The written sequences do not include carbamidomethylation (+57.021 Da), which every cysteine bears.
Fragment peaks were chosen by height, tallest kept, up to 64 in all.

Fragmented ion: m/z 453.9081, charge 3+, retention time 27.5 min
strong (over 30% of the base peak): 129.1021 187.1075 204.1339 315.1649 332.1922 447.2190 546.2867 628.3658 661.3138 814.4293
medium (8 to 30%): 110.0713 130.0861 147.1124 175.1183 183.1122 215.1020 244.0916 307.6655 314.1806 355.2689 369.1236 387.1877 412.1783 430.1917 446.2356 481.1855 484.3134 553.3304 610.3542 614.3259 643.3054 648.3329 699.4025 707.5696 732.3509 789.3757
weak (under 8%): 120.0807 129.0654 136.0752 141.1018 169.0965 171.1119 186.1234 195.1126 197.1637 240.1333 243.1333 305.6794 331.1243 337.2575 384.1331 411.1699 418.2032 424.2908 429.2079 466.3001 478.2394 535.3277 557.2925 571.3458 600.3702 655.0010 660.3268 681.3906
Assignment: KLLESGADVN(deam)QGK
Estimated probability: 99%
Could also be: nothing close
Calculated mass: 1358.7042 Da
Precursor mass error: -1.2 ppm
Protein: Ankyrin repeat and SOCS box protein 9 (ASB9, Q96DX5)
Residues: 185-197
Residues whose order the peaks leave open: K1-L3
Peak assignments: 129.0654 [internal-GA]; 129.1021 [y1-H2O+]; 130.0861 [y1-NH3+]; 147.1124 [y1+]; 186.1234 [y2-H2O+]; 187.1075 [y2-NH3+]; 204.1339 [y2+]; 215.1020 [internal-DV]; 243.1333 [internal-LE]; 244.0916 [internal-N(deam)Q]; 305.6794 [b6-H2O++]; 314.1806 [y3-H2O+]; 315.1649 [y3-NH3+]; 331.1243 [internal-SGAD]; 332.1922 [y3+]; 337.2575 [b3-H2O+]; 355.2689 [b3+]; 387.1877 [internal-LESG]; 429.2079 [y4-H2O+]; 430.1917 [y4-NH3+]; 447.2190 [y4+]; 466.3001 [b4-H2O+]; 484.3134 [b4+]; 546.2867 [y5+]; 553.3304 [b5-H2O+]; 571.3458 [b5+]; 600.3702 [a6+]; 610.3542 [b6-H2O+]; 628.3658 [b6+]; 643.3054 [y6-H2O+]; 661.3138 [y6+]; 681.3906 [b7-H2O+]; 699.4025 [b7+]; 732.3509 [y7+]; 789.3757 [y8+]; 814.4293 [b8+]

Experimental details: Taxon: Homo sapiens. Protease: trypsin. Fragmentation: HCD.